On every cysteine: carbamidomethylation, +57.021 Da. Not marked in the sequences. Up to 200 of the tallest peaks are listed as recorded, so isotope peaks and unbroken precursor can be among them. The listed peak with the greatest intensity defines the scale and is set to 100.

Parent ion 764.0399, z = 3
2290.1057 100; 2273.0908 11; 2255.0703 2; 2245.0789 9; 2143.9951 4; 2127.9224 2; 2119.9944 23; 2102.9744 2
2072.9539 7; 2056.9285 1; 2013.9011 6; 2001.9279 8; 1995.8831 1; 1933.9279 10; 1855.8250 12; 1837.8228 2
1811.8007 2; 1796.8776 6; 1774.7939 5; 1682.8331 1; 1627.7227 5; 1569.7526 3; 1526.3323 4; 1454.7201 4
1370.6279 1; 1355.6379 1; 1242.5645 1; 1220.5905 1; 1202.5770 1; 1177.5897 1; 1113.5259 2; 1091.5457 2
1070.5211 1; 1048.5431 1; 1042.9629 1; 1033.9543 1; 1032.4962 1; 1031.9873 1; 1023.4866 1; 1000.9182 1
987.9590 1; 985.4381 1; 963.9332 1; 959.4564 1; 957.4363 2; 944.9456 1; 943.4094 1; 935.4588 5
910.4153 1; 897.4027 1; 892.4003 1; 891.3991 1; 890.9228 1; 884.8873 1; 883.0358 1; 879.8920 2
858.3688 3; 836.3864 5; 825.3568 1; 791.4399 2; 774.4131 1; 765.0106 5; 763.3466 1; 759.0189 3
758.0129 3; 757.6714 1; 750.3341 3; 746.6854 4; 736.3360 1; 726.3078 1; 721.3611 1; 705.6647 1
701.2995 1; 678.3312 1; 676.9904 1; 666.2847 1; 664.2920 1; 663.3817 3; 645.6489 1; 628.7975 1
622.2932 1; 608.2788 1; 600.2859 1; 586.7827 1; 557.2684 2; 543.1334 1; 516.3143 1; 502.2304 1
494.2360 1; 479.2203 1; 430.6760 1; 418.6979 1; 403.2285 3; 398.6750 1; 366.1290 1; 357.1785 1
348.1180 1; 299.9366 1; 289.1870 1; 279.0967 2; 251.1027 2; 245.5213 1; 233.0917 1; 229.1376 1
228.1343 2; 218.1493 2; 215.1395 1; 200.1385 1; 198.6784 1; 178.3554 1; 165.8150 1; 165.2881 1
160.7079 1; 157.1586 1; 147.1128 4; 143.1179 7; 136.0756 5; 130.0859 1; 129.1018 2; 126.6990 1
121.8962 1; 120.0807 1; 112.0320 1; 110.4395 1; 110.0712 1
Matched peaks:
  147.1128 y1 +K
  935.4588 y8
  1048.5431 y9 +L
  1177.5897 y10 +T(fo)
  1113.5259 b10
  557.2684 b10^2+
  1242.5645 b11 +T(fo)
  1355.6379 b12 +L
  678.3312 b12^2+
  2056.9285 b18
  2143.9951 b19 +S
  129.1018 y1-18
  130.0859 y1-17
  910.4153 b8-17
  2290.1057 precursor
Candidate: ADDIQIRDADT(fo)LQELTETSK, tentative
Neutral mass: 2289.098 Da

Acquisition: enzyme=trypsin. Mass spectrometer used: Orbitrap Fusion Lumos. Peaks come from MaxQuant's processed lists, in which most multiply charged fragments are given as 1+.